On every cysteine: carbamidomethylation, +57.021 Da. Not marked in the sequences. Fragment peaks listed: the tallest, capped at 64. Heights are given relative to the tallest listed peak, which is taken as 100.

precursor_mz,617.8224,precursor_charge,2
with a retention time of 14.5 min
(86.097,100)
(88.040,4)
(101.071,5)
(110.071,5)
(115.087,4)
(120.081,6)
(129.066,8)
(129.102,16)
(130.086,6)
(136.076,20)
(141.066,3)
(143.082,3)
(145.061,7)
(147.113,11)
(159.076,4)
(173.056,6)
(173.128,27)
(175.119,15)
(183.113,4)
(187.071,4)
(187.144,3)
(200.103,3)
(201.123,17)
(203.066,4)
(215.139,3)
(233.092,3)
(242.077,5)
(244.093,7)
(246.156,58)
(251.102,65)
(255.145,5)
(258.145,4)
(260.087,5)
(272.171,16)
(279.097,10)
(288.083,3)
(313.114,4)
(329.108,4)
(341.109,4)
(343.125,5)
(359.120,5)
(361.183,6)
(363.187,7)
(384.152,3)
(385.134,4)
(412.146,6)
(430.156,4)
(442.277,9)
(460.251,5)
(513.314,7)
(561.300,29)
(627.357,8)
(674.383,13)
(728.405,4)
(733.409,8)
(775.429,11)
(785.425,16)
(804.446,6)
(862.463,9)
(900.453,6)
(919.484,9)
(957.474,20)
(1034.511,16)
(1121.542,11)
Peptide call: ISDGSTITVDAR (0.90)
Mods: none | Theoretical neutral mass: 1233.6201 Da | Precursor error: +8.2 ppm | Bonds covered: 11 of 11 | Observed mass: 1233.630 Da | Stretches of unproven order: none
Marked peaks: L/I immonium at 86.10, y2 at 246.16, y5 at 561.30, a2 at 173.13, b2 at 201.12, y10 at 1034.51, y1 at 175.12, y6 at 674.38, y7 at 775.43, y11 at 1121.54, y9 at 919.48, y8 at 862.46, internal GS at 145.06, y3 at 361.18, internal DG at 173.06, y4 at 460.25, internal SDG at 260.09, internal SDG-H2O at 242.08, D immonium at 88.04, b2-H2O at 183.11, internal SD at 203.07, internal DA at 187.07, internal DA-CO at 159.08, internal TI-CO at 187.14, internal TI at 215.14

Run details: Proteolytic enzyme: trypsin. Measured on Q Exactive (HCD).